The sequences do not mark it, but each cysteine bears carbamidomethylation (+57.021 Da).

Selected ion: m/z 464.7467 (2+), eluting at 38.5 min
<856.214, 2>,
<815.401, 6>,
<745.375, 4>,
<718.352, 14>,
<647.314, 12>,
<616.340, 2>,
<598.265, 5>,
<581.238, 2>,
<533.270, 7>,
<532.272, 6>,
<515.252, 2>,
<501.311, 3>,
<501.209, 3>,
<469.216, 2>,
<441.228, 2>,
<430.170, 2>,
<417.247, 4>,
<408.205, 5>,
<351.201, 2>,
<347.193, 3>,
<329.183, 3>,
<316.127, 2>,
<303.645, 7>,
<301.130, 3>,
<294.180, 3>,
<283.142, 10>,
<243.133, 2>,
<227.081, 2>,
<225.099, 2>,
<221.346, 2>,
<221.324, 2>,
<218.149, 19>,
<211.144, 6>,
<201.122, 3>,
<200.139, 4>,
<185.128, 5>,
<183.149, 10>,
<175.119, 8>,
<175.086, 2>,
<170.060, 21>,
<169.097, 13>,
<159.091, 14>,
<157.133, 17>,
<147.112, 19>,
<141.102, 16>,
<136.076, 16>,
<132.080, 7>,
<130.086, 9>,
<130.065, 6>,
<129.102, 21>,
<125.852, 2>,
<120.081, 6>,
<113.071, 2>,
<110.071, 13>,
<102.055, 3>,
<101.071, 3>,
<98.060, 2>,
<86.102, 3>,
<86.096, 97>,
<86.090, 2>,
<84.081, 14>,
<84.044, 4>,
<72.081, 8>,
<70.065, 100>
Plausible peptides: {"LPANWEAK": "99%"}
Modified residues: none
Theoretical neutral mass: 927.4814 Da
Matched intensity: 71%
Bonds covered: 7 of 7
Protein: Pre-mRNA-splicing factor SYF2 (SYF2, O95926)
Protein's organism: Homo sapiens
Neutral mass: 927.479 Da
Residues whose order the peaks leave open: none
Fragment matches: 147.112 (y1), 218.149 (y2), 347.193 (y3), 533.270 (y4), 647.314 (y5), 718.352 (y6), 815.401 (y7), 408.205 (y7++), 211.144 (b2), 129.102 (y1-H2O), 130.086 (y1-NH3), 200.139 (y2-H2O), 201.122 (y2-NH3), 329.183 (y3-H2O), 183.149 (a2), 141.102 (int(PA-CO)), 169.097 (int(PA)), 283.142 (int(PAN)), 301.130 (int(NW)), 316.127 (int(WE)), 430.170 (int(NWE)), 469.216 (int(PANW)), 501.209 (int(ANWE)), 70.065 (immonium P), 84.044 (immonium E-H2O), 84.081 (immonium K-NH3), 86.096 (immonium L/I), 102.055 (immonium E), 159.091 (immonium W)

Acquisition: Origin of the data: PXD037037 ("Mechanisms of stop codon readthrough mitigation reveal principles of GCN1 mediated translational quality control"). Organisms in this study: Caenorhabditis elegans and Homo sapiens. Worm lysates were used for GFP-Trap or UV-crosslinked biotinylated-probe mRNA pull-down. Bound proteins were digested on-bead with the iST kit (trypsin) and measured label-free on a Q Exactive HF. Peptides were produced with trypsin as the protease. The instrument was Q Exactive HF, and the fragmentation method was HCD.